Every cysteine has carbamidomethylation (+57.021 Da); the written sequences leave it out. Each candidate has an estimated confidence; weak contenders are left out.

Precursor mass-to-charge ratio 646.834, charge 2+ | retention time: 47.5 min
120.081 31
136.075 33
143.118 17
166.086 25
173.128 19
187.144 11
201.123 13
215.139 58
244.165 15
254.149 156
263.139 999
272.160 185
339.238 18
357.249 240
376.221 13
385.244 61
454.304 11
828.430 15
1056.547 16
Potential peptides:
* LRPEFGAGLDAF: 0.80
Measured neutral mass: 1291.653 Da
What each peak is:
120.081 F immonium
166.086 y1
1056.547 b10
828.430 b8

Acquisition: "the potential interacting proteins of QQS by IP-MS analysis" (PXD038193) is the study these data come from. The analysed material came from Arabidopsis thaliana. Sample details: material: anthers; time: flower stage 12-15; genotype: QQS overexpression (35S:QQS-Flag); extract: anti-FLAG immunoprecipitation. The enzyme used for digestion was trypsin. MS/MS on LTQ, fragmentation by HCD.